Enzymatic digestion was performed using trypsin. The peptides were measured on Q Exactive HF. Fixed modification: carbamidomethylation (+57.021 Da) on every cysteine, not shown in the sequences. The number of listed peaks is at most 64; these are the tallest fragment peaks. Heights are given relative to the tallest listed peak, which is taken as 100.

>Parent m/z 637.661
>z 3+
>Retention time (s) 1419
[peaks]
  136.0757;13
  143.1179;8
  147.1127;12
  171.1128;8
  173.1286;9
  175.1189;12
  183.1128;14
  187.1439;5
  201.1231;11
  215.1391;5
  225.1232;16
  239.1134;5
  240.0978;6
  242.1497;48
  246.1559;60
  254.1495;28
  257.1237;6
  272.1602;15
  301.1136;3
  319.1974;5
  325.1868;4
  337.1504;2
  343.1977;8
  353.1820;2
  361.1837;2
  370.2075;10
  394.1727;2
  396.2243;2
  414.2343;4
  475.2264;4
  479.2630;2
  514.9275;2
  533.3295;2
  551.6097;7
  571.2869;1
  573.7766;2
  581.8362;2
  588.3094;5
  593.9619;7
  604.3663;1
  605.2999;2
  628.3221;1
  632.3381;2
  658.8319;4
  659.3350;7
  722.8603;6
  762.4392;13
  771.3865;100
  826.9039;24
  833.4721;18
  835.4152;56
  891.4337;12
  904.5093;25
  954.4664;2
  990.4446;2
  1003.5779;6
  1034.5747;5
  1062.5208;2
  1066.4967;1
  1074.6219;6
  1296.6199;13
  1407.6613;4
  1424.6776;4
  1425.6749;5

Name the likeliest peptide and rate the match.
  IQQPQGLRDDTAINDAR | 99%

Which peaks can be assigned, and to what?
y14++ = 771.3865 | y2+ = 246.1559 | y15++ = 835.4152 | b2+ = 242.1497 | y15-NH3++ = 826.9039 | b2-NH3+ = 225.1232 | y1+ = 175.1189 | b3+ = 370.2075 | int. GL-CO = 143.1179 | int. GL = 171.1128 | int. QQ = 257.1237 | y13++ = 722.8603 | y5+ = 588.3094 | y4+ = 475.2264 | y12++ = 658.8319 | int. NDA = 301.1136 | y10++ = 573.7766 | int. PQGL = 396.2243 | b3-NH3+ = 353.1820 | y3+ = 361.1837 | y9+ = 990.4446 | y5-NH3+ = 571.2869

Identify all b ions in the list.
b2 and b3.

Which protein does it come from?
Vitelline membrane outer layer protein 1 homolog (A0A8C2SDM4), residues 223 to 239; the same sequence is also encoded elsewhere (other genes: 2).

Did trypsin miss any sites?
Cleavage did not occur after R8; the total is 1.